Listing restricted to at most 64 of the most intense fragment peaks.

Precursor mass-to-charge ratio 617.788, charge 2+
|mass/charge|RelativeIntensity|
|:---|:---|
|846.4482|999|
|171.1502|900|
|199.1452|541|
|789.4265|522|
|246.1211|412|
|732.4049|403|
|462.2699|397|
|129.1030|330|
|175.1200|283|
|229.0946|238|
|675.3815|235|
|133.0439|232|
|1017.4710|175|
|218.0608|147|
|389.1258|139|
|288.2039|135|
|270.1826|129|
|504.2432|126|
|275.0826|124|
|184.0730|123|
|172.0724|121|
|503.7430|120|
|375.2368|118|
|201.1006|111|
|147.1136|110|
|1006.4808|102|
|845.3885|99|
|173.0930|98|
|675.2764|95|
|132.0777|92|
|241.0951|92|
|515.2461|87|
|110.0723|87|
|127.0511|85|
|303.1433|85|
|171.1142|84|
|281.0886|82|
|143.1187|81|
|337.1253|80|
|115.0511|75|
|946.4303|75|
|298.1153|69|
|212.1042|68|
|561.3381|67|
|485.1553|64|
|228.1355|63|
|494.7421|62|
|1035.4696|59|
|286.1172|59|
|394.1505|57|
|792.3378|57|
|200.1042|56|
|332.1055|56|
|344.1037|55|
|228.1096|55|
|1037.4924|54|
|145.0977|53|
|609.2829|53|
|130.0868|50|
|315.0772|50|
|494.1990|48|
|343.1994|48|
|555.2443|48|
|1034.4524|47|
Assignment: GGGGC(cam)GGGGGVSSLR [very strong]
Modifications: carbamidomethylation on C5
Calculated mass: 1233.5520 Da
Backbone bonds with an ion: 12 of 14
Measured neutral mass: 1233.561 Da
Residues the ladder does not order: none
Peak labels:
m/z 115.0511: b2
m/z 133.0439: imm(C(cam))
m/z 172.0724: b3
m/z 175.1200: y1
m/z 201.1006: a4
m/z 218.0608: GC(cam) internal
m/z 229.0946: b4
m/z 275.0826: GGC(cam) internal
m/z 288.2039: y2
m/z 332.1055: GGGC(cam) internal
m/z 375.2368: y3
m/z 389.1258: b5
m/z 462.2699: y4
m/z 485.1553: b7-H2O
m/z 494.7421: y11-H2O++
m/z 503.7430: y11++
m/z 504.2432: y11++ isotope
m/z 561.3381: y5
m/z 675.3815: y7
m/z 732.4049: y8
m/z 789.4265: y9
m/z 846.4482: y10
m/z 1006.4808: y11

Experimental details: The specimen is from Homo sapiens. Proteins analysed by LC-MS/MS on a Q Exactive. Fragmented by HCD.